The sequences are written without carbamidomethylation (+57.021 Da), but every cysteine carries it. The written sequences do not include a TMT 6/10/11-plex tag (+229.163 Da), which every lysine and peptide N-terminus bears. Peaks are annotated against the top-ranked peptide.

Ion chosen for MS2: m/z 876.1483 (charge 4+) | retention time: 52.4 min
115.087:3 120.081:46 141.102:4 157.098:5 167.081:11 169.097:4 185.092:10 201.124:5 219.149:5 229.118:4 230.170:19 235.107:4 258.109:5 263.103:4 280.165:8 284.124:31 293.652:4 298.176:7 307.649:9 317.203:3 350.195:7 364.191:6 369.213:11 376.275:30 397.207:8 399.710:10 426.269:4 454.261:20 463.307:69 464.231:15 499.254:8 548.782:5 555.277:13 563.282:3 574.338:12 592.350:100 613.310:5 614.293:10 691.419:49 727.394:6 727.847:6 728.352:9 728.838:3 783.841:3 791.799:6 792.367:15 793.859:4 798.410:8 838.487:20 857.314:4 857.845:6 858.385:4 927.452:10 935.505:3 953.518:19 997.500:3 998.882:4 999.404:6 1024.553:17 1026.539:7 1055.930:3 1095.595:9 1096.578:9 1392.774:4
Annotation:
  120.081 imm. F
  141.102 int(PA-CO)
  157.098 int(PS-CO)
  167.081 int(PS-H2O)
  169.097 int(PA)
  185.092 int(PS)
  201.124 int(SL)
  229.118 int(EV)
  230.170 cleaved tag
  235.107 int(DF-CO)
  258.109 int(AAD)
  263.103 int(DF)
  280.165 int(LPS-H2O)
  284.124 int(PAD)
  298.176 int(LPS)
  307.649 b3++
  317.203 b1+
  364.191 b4++
  369.213 int(PSLA)
  376.275 y1+
  397.207 int(PADL)
  399.710 b5++
  426.269 a2+
  454.261 b2+
  463.307 y2+
  464.231 b6++
  555.277 int(PSLAAD)
  574.338 y3-H2O+
  592.350 y3+
  614.293 b3+
  691.419 y4+
  798.410 b5+
  838.487 y5+
  857.314 b12++
  927.452 b6+
  935.505 y6-H2O+
  953.518 y6+
  998.882 b15++
  1024.553 y7+
  1095.595 y8+
  1392.774 y11+
Proposed sequence: SHCIAEVENDEM[Oxidation]PADLPSLAADFVESK + an iron(III) ion in place of three protons (+52.911 Da) (site open)
Reliability: 85%
Protein: Albumin (ALB, P02768) | Protein's organism: Homo sapiens

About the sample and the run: This one is from Homo sapiens. Experimental condition: material: vitreous humor. Proteolytic enzyme: trypsin. The peptide ions were fragmented by HCD; the mass spectrometer was Orbitrap Exploris 480.